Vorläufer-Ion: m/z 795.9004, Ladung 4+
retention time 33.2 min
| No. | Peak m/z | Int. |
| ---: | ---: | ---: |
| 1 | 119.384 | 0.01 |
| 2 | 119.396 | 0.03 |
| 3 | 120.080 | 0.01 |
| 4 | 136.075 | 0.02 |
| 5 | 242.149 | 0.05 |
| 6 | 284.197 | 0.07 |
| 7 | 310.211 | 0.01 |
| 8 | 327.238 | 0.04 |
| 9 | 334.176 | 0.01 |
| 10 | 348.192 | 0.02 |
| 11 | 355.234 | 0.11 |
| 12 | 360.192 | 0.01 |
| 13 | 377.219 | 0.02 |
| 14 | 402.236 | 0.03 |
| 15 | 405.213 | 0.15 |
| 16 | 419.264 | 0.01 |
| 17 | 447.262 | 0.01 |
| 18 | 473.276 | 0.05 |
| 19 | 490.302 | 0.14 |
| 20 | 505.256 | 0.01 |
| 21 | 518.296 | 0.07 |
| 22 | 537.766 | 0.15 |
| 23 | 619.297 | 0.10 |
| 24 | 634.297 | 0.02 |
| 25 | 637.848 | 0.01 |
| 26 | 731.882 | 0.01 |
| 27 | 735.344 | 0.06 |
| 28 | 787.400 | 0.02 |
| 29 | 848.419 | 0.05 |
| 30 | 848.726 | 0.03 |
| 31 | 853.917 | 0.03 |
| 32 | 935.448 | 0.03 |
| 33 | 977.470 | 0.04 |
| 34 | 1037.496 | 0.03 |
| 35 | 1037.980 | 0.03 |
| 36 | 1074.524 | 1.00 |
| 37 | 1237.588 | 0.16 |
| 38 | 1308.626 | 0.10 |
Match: LLQVLAPDEQGFYDEGMGETNEKIDKLK
Posterior probability: 0.60
Alternatives: anything else, probability 0.40
Precursor neutral mass: 3179.572 Da
Assignments:
ion	m/z
Imm-F	120.080
Imm-Y	136.075
a3	327.238
b3	355.234
y11++	637.848
y13++	731.882
y14-H2O++	787.400
y15++	853.917
y16++	935.448
y18++	1037.496
Likely also present: LGIAYPEITEMQAR, charge 2, m/z 796.41; its peaks: b3 284.197, y4 505.256, b5 518.296, y5 634.297, y6 735.344, y8 977.470, y9 1074.524, y10 1237.588, y11 1308.626

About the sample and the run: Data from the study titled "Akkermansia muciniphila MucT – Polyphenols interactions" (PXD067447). Biological source: Akkermansia muciniphila ATCC BAA-835. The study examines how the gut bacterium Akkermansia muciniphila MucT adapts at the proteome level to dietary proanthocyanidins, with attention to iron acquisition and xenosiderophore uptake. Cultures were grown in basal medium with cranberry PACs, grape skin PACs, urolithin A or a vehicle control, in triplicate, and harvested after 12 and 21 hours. The sample: strain: MucT (ATCC BAA-835); material: cells; medium: basal medium; treatment: vehicle control; time: 12 h. Enzyme: trypsin. Acquisition: HCD on Orbitrap Exploris 480.